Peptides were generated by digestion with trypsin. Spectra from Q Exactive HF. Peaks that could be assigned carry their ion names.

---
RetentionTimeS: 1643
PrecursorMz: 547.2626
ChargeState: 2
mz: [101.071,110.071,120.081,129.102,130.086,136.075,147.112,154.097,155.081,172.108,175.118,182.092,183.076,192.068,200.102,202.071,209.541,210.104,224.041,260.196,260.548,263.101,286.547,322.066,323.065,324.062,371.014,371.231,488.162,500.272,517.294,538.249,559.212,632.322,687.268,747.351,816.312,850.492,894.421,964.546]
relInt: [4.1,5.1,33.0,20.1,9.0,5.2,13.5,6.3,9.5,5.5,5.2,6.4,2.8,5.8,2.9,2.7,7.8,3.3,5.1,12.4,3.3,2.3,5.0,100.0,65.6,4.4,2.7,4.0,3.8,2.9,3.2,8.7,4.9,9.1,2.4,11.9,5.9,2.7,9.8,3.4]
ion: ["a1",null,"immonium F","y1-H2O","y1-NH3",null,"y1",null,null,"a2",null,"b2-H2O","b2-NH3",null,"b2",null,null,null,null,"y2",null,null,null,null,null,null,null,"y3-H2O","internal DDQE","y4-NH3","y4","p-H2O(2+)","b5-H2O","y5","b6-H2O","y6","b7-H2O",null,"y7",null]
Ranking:
1) QAFDDQELK (confidence 0.99)
Molecular formula: C47H72N12O18 | Mass error: +1.7 ppm | Matched intensity: 42% | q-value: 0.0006 | Order taken from the database: Q1-A2, Q6-E7